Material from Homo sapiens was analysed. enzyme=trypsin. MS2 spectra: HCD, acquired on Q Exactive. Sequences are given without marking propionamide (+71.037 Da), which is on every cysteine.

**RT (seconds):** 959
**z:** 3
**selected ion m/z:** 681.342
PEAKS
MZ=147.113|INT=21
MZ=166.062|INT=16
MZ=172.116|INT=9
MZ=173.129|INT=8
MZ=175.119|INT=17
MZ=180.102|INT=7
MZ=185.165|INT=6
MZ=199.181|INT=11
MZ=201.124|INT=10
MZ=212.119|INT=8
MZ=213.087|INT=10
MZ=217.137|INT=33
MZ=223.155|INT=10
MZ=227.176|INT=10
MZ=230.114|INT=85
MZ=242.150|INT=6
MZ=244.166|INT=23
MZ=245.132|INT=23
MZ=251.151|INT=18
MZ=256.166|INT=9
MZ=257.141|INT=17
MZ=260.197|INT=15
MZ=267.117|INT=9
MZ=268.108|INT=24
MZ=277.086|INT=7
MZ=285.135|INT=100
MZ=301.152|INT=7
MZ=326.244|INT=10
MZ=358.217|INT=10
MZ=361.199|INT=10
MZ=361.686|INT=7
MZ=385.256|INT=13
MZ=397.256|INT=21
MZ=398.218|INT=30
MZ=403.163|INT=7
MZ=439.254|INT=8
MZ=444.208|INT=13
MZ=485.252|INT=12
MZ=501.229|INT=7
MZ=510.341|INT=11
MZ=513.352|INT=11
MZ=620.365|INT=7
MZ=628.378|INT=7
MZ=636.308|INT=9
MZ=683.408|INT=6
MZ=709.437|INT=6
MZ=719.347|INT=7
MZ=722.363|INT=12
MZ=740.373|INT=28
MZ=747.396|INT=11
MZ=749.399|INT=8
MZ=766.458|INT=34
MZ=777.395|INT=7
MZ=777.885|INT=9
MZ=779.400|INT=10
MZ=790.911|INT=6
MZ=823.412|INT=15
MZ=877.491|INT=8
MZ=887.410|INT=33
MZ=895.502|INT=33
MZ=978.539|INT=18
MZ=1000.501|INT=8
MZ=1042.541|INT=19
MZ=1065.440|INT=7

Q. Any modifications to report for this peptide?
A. Yes, the following: oxidation on M8 and oxidation on M10.

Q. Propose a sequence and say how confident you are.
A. FHISPTGM[Oxidation]IM[Oxidation]EGAQLHIK (very high)

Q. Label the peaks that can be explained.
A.
285.135: b2
766.458: y7
895.502: y8
887.410: b8
398.218: b3
740.373: b7
147.113: y1
397.256: y3
1042.541: y9
978.539: y9-CH4SO
251.151: HI internal
257.141: a2
260.197: y2
823.412: b8-CH4SO
444.208: b8++
485.252: b4
722.363: b7-H2O
747.396: y14-CH4SO++
510.341: y4
223.155: HI-CO internal
779.400: y14++
201.124: IS internal
1000.501: b9
173.129: IS-CO internal
877.491: y8-H2O
277.086: M[Oxidation]E internal
361.686: b7-H2O++
403.163: PTGM[Oxidation] internal
709.437: y6
242.150: QL internal